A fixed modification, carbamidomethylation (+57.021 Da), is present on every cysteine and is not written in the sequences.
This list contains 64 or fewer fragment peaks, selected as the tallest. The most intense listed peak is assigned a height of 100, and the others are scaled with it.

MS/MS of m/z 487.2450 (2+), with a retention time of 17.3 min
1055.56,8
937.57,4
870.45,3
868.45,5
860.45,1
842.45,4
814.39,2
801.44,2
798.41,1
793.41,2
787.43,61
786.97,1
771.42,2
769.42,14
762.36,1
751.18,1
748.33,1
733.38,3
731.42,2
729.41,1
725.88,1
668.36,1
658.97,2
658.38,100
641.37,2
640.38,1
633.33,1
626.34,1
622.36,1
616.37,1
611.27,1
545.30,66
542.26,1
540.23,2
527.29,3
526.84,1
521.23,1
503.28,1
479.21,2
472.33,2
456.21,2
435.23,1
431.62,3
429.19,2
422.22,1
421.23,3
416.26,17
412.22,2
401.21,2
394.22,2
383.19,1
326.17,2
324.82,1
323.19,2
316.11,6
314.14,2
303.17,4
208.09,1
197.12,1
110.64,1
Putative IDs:
1. DAEIELQR | confident, 99%
Monoisotopic mass: 972.4876 Da; Bonds covered: 5 of 7; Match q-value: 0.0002; Measured neutral mass: 972.475 Da
Identified fragments: 303.17 = y2; 316.11 = b3; 394.22 = y6 2+; 416.26 = y3; 429.19 = b4; 527.29 = y4-H2O; 540.23 = b5-H2O; 545.30 = y4; 640.38 = y5-H2O; 641.37 = y5-NH3; 658.38 = y5; 769.42 = y6-H2O; 787.43 = y6

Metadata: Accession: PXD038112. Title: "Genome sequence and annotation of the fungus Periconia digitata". Organism(s): Periconia digitata. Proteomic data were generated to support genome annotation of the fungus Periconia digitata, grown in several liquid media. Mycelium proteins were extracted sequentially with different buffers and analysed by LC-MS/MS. Experimental condition: strain: Y3 (CNCM I-4278); material: mycelium. Protein digestion was performed with trypsin. For these measurements the instrument was timsTOF Pro.